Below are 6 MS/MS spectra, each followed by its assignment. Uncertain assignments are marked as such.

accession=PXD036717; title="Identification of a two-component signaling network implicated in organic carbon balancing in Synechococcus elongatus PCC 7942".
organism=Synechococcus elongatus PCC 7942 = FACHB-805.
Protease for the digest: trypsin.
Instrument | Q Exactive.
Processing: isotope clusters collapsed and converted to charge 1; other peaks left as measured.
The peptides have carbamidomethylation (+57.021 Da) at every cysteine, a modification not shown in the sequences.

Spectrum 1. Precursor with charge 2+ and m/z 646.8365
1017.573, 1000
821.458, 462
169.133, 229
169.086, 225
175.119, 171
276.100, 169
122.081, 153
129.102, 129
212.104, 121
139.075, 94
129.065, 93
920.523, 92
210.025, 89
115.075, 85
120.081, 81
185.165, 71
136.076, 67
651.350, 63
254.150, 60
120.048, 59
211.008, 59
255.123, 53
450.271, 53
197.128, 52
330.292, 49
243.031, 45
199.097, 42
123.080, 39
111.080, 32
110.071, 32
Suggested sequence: AGM(ox)PVGLM(diox)VTLR
Estimated probability: 85%
Other candidates: none in contention
Modifications: oxidation on M3 and dioxidation on M8 | Theoretical neutral mass: 1291.6628 Da | Bond coverage: 6 of 11 | Protein match: Large ribosomal subunit protein uL5 (rplE, Q31L19) | Observed mass: 1291.658 Da
Explained peaks: 175.119 [y1], 651.350 [y5], 821.458 [y7], 920.523 [y8], 1017.573 [y9], 129.065 [b2], 276.100 [b3], 212.104 [b3-CH4SO], 169.133 [int PV-CO], 197.128 [int PV], 254.150 [int PVG]

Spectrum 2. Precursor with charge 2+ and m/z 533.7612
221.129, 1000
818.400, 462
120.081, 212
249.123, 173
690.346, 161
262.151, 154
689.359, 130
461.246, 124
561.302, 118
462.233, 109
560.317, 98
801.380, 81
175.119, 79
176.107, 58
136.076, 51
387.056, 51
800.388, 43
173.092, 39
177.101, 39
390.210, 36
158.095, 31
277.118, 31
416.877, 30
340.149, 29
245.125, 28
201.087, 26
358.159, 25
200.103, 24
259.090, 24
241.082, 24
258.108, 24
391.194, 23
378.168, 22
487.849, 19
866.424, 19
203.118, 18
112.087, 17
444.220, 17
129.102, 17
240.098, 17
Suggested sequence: TFQ(deam)EVAQSR
Estimated probability: 95%
Other candidates: none in contention
Modifications: deamidation on Q3 | Theoretical neutral mass: 1065.5091 Da | Bond coverage: 7 of 8 | Protein match: Small ribosomal subunit protein uS5 (rpsE, Q31L23) | Observed mass: 1065.508 Da
Explained peaks: 175.119 [y1], 262.151 [y2], 390.210 [y3], 461.246 [y4], 560.317 [y5], 689.359 [y6], 818.400 [y7], 249.123 [b2], 378.168 [b3], 158.095 [y1-NH3], 245.125 [y2-NH3], 444.220 [y4-NH3], 800.388 [y7-H2O], 801.380 [y7-NH3], 221.129 [a2], 200.103 [int AQ], 241.082 [int Q(deam)E-H2O], 259.090 [int Q(deam)E], 277.118 [int FQ(deam)], 340.149 [int Q(deam)EV-H2O], 358.159 [int Q(deam)EV], 112.087 [R-NH3 immonium], 120.081 [F immonium]

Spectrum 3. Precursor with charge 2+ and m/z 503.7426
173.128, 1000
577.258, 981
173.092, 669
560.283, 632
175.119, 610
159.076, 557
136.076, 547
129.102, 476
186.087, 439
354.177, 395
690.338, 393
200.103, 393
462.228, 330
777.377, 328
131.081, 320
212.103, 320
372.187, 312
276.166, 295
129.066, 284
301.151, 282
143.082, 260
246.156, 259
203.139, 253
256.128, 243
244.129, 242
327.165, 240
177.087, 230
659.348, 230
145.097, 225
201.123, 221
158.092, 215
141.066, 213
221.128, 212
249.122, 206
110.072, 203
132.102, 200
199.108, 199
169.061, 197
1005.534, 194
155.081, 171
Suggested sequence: ASASLN(deam)GETR
Estimated probability: 99%
Other candidates: none in contention
Modifications: deamidation on N6 | Theoretical neutral mass: 1005.4727 Da | Bond coverage: 7 of 9 | Observed mass: 1005.471 Da
Explained peaks: 175.119 [y1], 276.166 [y2], 462.228 [y4], 577.258 [y5], 690.338 [y6], 777.377 [y7], 159.076 [b2], 158.092 [y1-NH3], 141.066 [b2-H2O], 212.103 [b3-H2O], 131.081 [a2]

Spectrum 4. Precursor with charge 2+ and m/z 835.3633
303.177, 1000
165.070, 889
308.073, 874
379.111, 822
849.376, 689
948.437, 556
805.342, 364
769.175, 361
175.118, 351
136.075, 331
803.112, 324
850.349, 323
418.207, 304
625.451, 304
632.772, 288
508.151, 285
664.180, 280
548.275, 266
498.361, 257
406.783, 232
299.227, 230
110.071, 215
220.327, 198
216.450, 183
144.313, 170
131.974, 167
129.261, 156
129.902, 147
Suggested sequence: M(ox)CAETIVETSNN(deam)GAR
Estimated probability: 98%
Other candidates: none in contention
Modifications: oxidation on M1 and deamidation on N12 | Theoretical neutral mass: 1668.7083 Da | Bond coverage: 8 of 14 | Protein match: Geranylgeranyl reductase (Synpcc7942_0385, Q31RA2) | Observed mass: 1668.712 Da
Explained peaks: 175.118 [y1], 303.177 [y3], 418.207 [y4], 849.376 [y8], 948.437 [y9], 308.073 [b2], 379.111 [b3], 508.151 [b4]

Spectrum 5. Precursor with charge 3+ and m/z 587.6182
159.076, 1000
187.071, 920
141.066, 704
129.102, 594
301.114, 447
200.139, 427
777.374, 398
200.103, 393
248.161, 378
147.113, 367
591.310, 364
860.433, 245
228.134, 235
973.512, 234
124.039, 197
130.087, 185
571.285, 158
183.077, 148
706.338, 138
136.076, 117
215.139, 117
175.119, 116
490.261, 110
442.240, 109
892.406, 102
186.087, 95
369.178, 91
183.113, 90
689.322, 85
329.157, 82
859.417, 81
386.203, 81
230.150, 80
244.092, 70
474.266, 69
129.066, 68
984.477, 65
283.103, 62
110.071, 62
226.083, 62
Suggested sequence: GQ(deam)NLELGRDADTGGQTK
Estimated probability: 75%
Other candidates: GQN(deam)LELGRDADTGGQTK (prob. 20%)
Positional isomers that this scan does not fully resolve.
Observed mass: 1759.833 Da
Explained peaks for the leading candidate: 147.113 [y1], 248.161 [y2], 490.261 [y5], 591.310 [y6], 706.338 [y7], 777.374 [y8], 892.406 [y9], 187.071 [b2], 301.114 [b3], 984.477 [b9], 129.102 [y1-H2O], 130.087 [y1-NH3], 230.150 [y2-H2O], 283.103 [b3-H2O], 159.076 [a2], 186.087 [int GQ], 200.139 [int NL-CO], 228.134 [int NL], 244.092 [int Q(deam)N], 329.157 [int GRD], 442.240 [int LGRD]

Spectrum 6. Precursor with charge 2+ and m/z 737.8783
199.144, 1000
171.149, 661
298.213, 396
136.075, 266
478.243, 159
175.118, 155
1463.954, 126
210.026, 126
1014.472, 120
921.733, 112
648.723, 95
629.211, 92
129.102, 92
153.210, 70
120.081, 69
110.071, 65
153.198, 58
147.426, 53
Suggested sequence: VVVVNN(deam)GWQGM(ox)VR
Estimated probability: 30%
Other candidates: VVVVN(deam)NGWQGM(ox)VR (prob. 5%)
Observed mass: 1473.742 Da
Explained peaks for the leading candidate: 175.118 [y1], 478.243 [y4], 199.144 [b2], 298.213 [b3], 1014.472 [y9-CH4SO], 171.149 [a2]